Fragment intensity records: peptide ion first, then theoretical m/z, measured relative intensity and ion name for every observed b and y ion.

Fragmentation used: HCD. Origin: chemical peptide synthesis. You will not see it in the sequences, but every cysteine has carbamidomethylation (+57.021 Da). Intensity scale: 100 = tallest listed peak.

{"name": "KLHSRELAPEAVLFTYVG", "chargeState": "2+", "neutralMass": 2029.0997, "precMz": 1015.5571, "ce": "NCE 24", "peaks": [[338.171, 4, "y3"], [586.287, 4, "y5"], [616.841, 6, "b11 2+"], [666.375, 18, "b12 2+"], [699.371, 6, "y6"], [722.917, 27, "b13 2+"], [796.451, 45, "b14 2+"], [846.975, 47, "b15 2+"], [864.505, 6, "b7"], [894.968, 7, "y16 2+"], [928.507, 55, "b16 2+"], [935.542, 18, "b8"], [978.041, 100, "b17 2+"], [1095.572, 6, "y10"], [1232.675, 3, "b11"], [1331.743, 5, "b12"], [1444.827, 6, "b13"]]}

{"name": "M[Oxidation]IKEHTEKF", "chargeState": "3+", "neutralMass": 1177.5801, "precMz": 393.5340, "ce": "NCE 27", "peaks": [[166.086, 100, "y1"], [262.639, 15, "y4 2+"], [294.181, 56, "y2"], [328.165, 31, "b5 2+"], [331.169, 18, "y5 2+"], [395.690, 44, "y6 2+"], [423.224, 11, "y3"], [443.210, 21, "b7 2+"], [459.738, 98, "y7 2+"], [507.258, 70, "b8 2+"], [518.264, 31, "b4"], [524.271, 67, "y4"], [655.323, 11, "b5"], [661.330, 27, "y5"], [790.373, 12, "y6"], [885.413, 13, "b7"]]}

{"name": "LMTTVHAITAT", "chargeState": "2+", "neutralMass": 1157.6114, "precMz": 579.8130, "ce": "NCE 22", "peaks": [[120.066, 47, "y1"], [191.103, 36, "y2"], [245.132, 45, "b2"], [292.150, 25, "y3"], [346.180, 9, "b3"], [405.234, 2, "y4"], [434.241, 4, "b8 2+"], [457.751, 3, "y9 2+"], [484.765, 14, "b9 2+"], [520.284, 25, "b10 2+"], [523.271, 4, "y10 2+"], [546.296, 3, "b5"], [613.330, 9, "y6"], [683.354, 3, "b6"], [712.399, 3, "y7"], [754.392, 11, "b7"], [813.446, 13, "y8"], [867.476, 78, "b8"], [914.494, 100, "y9"], [968.523, 51, "b9"], [1039.560, 32, "b10"], [1045.535, 10, "y10"]]}

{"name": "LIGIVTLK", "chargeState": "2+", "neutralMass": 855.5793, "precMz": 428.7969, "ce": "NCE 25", "peaks": [[147.113, 5, "y1"], [227.175, 19, "b2"], [230.660, 1, "y4 2+"], [260.197, 6, "y2"], [284.197, 3, "b3"], [287.202, 1, "y5 2+"], [315.713, 1, "y6 2+"], [361.245, 6, "y3"], [372.255, 2, "y7 2+"], [397.281, 1, "b4"], [460.313, 6, "y4"], [496.349, 1, "b5"], [573.397, 2, "y5"], [597.397, 1, "b6"], [630.419, 100, "y6"], [743.503, 11, "y7"]]}

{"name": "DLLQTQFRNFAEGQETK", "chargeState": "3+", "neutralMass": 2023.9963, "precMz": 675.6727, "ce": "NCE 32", "peaks": [[147.113, 18, "y1"], [229.118, 100, "b2"], [248.160, 45, "y2"], [342.202, 18, "b3"], [377.203, 10, "y3"], [470.261, 2, "b4"], [505.262, 4, "y4"], [562.283, 30, "y5"], [571.309, 2, "b5"], [590.291, 12, "y10 2+"], [632.328, 1, "b10 2+"], [663.826, 25, "y11 2+"], [691.326, 17, "y6"], [727.855, 22, "y12 2+"], [762.363, 17, "y7"], [778.379, 100, "y13 2+"], [824.908, 13, "b14 2+"], [842.408, 90, "y14 2+"], [846.436, 1, "b7"], [889.429, 1, "b15 2+"], [898.950, 62, "y15 2+"], [909.431, 4, "y8"], [1002.537, 1, "b8"], [1023.474, 5, "y9"], [1116.580, 3, "b9"], [1179.575, 7, "y10"], [1326.644, 2, "y11"], [1555.750, 2, "y13"]]}

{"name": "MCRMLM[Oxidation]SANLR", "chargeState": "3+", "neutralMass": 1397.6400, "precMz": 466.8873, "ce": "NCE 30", "peaks": [[175.119, 42, "y1"], [224.593, 5, "b3 2+"], [288.203, 12, "y2"], [290.114, 5, "b4 2+"], [292.078, 4, "b2"], [346.656, 4, "b5 2+"], [402.246, 36, "y3"], [448.180, 21, "b3"], [473.283, 34, "y4"], [554.292, 16, "y9 2+"], [560.315, 100, "y5"], [579.220, 11, "b4"], [634.307, 62, "y10 2+"], [692.304, 18, "b5"], [707.350, 56, "y6"]]}

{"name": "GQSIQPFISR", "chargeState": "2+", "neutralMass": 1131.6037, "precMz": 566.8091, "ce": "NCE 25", "peaks": [[175.119, 2, "y1"], [186.087, 36, "b2"], [262.151, 12, "y2"], [273.119, 19, "b3"], [310.182, 1, "y5 2+"], [374.211, 4, "y6 2+"], [375.235, 3, "y3"], [386.203, 8, "b4"], [430.753, 2, "y7 2+"], [474.269, 3, "y8 2+"], [514.262, 7, "b5"], [522.303, 2, "y4"], [538.298, 1, "y9 2+"], [611.315, 1, "b6"], [619.356, 100, "y5"], [747.415, 54, "y6"], [758.383, 1, "b7"], [860.499, 16, "y7"], [871.467, 2, "b8"], [947.531, 47, "y8"]]}

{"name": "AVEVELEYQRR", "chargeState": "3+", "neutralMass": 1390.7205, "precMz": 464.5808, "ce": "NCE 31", "peaks": [[171.113, 10, "b2"], [175.119, 5, "y1"], [230.143, 1, "y3 2+"], [300.155, 2, "b3"], [311.675, 4, "y4 2+"], [331.220, 1, "y2"], [376.196, 2, "y5 2+"], [432.738, 13, "y6 2+"], [459.279, 1, "y3"], [497.259, 13, "y7 2+"], [546.793, 32, "y8 2+"], [611.315, 100, "y9 2+"], [622.342, 2, "y4"], [660.849, 7, "y10 2+"], [751.385, 1, "y5"], [864.469, 1, "y6"], [933.456, 1, "b8"], [993.511, 1, "y7"]]}

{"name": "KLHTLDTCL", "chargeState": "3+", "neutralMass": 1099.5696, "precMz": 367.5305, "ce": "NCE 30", "peaks": [[132.102, 87, "y1"], [240.650, 2, "b4 2+"], [242.186, 8, "b2"], [292.133, 4, "y2"], [297.192, 7, "b5 2+"], [354.706, 71, "b6 2+"], [379.245, 25, "b3"], [405.229, 100, "b7 2+"], [480.293, 11, "b4"], [485.245, 8, "b8 2+"], [593.377, 21, "b5"], [708.404, 43, "b6"], [809.452, 23, "b7"]]}

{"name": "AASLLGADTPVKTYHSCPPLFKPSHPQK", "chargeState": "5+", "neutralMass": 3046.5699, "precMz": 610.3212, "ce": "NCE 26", "peaks": [[143.081, 86, "b2"], [147.113, 22, "y1"], [230.114, 57, "b3"], [255.145, 5, "y4 2+"], [343.198, 25, "b4"], [347.188, 24, "y6 2+"], [372.224, 50, "y3"], [456.282, 20, "b5"], [538.282, 6, "b16 3+"], [553.952, 9, "y14 3+"], [638.364, 53, "y11 2+"], [693.368, 75, "y6"], [699.367, 8, "b8"], [718.379, 17, "y12 2+"], [750.061, 58, "y19 3+"], [761.895, 30, "y13 2+"], [783.744, 23, "y20 3+"], [822.086, 34, "y21 3+"], [830.425, 14, "y14 2+"], [845.765, 17, "y22 3+"], [864.772, 100, "y23 3+"], [902.467, 43, "y24 3+"], [1275.721, 7, "y11"]]}

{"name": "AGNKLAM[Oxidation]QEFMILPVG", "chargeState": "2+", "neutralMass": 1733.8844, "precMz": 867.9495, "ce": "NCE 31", "peaks": [[175.108, 5, "y2"], [272.160, 100, "y3"], [371.204, 2, "b4"], [385.245, 16, "y4"], [480.234, 12, "b9 2+"], [484.288, 3, "b5"], [553.769, 22, "b10 2+"], [555.325, 6, "b6"], [619.289, 12, "b11 2+"], [702.360, 2, "b7"], [830.419, 3, "b8"], [830.433, 3, "b15 2+"], [959.461, 7, "b9"], [1106.530, 10, "b10"], [1237.570, 20, "b11"], [1350.654, 17, "b12"], [1463.739, 12, "b13"]]}